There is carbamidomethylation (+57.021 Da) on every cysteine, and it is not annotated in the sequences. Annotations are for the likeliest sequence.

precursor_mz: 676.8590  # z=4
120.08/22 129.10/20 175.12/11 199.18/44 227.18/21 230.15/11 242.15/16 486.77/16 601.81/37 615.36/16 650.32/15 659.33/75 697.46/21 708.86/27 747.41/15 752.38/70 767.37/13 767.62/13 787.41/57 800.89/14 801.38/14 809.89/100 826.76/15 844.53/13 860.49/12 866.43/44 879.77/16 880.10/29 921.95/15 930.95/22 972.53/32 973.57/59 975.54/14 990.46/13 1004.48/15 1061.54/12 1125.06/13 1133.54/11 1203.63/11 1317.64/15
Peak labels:
| m/z | ion |
|---|---|
| 175.12 | y1 +R |
| 615.36 | y5 |
| 787.41 | y7 +GD |
| 972.53 | y9 +GK |
| 486.77 | y9++ |
| 601.81 | y11++ +TE |
| 1317.64 | y12 +D |
| 659.33 | y12++ |
| 708.86 | y13++ +V |
| 752.38 | y14++ +S |
| 809.89 | y15++ +D |
| 866.43 | y16++ +I |
| 930.95 | y17++ +E |
| 1004.48 | y18++ +F |
| 1125.06 | y20++ +QL |
| 826.76 | y22+++ +TK |
| 227.18 | b2 +IL |
| 697.46 | b6 |
| 844.53 | b7 +F |
| 973.57 | b8 +E |
| 650.32 | y12-H2O++ |
| 800.89 | y15-H2O++ |
| 801.38 | y15-NH3++ |
| 921.95 | y17-H2O++ |
| 199.18 | a2 |
| 230.15 | int(TK) |
| 242.15 | int(QL) |
| 120.08 | Imm-F |
Top candidate: ILTKQLFEIDSVDTEGKGDIQQAR (99%)
Molecular formula: C117H194N32O41
Precursor error: -0.4 ppm
Intensity explained: 82%
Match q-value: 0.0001
Protein: BAG family molecular chaperone regulator 5 (BAG5, Q9UL15)
Taxon: Homo sapiens
Observed mass: 2703.407 Da

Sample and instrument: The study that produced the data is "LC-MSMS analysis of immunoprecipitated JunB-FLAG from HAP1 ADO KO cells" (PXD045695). Organism(s): Homo sapiens. The study asks whether N-terminal cysteine proteins are acetylated by NatA or oxidised by the oxygen-sensing enzyme ADO. Here, FLAG-tagged JunB was immunoprecipitated from ADO knockout HAP1 cells treated with control siRNA or siRNA against NAA10 or NAA20, with two biological replicates each. The JunB N-terminal acetylation status was then determined by LC-MS/MS. The sample was digested using trypsin. Measured on Orbitrap Eclipse (HCD).